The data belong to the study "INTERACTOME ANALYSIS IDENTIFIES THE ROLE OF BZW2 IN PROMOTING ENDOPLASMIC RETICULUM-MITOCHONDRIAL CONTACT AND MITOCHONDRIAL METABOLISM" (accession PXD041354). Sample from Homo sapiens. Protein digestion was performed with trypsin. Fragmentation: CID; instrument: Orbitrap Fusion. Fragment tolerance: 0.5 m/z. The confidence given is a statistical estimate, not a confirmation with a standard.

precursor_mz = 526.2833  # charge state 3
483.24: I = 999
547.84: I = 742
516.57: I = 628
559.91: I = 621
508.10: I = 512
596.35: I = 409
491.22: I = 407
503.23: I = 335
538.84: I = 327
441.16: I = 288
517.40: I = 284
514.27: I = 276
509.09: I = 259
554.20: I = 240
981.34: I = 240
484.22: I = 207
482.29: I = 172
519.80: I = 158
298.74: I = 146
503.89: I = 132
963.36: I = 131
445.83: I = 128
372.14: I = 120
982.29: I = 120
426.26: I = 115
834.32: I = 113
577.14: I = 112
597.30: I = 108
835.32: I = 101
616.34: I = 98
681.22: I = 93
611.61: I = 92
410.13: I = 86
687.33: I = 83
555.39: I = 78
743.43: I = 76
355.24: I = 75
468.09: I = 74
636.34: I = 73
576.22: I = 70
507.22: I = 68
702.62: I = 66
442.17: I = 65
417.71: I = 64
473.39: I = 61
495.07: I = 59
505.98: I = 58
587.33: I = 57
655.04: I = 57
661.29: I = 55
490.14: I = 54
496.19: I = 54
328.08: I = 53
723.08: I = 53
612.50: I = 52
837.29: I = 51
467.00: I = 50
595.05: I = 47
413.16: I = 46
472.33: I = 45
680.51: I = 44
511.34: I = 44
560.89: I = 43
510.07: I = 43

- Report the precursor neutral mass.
  Computed: 1575.828 Da. Method: (m/z − 1.00728) × 3.

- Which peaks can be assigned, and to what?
  298.74,y6++
328.08,b3-H2O
355.24,y3
372.14,y7++
417.71,b7++
426.26,y4
441.16,b4-H2O
442.17,b4-H2O iso1
445.83,y8++
482.29,b8-H2O++
483.24,y5
484.22,y5 iso1
491.22,b8++
503.23,y9++
538.84,b9-H2O++
547.84,b9++
554.20,b5-H2O
555.39,b5-H2O iso1
559.91,y10++
576.22,b10++
596.35,y6
597.30,y6 iso1
616.34,y11++
681.22,y12++
687.33,b6
743.43,y7
834.32,b7
963.36,b8-H2O
981.34,b8
982.29,b8 iso1

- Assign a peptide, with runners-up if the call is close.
    ESEIIDFFLGASLK[Label:13C(6)15N(2)] - near certain, 99%

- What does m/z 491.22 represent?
  The peak at m/z 491.22 is b8++: the first 8 residues (ESEIIDFF), charge 2+.

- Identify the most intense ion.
  m/z 483.24: y5, the last 5 residues (GASLK), charge 1+.

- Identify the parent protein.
  Small ribosomal subunit protein uS5 (RPS2, P15880), residues 90 to 103.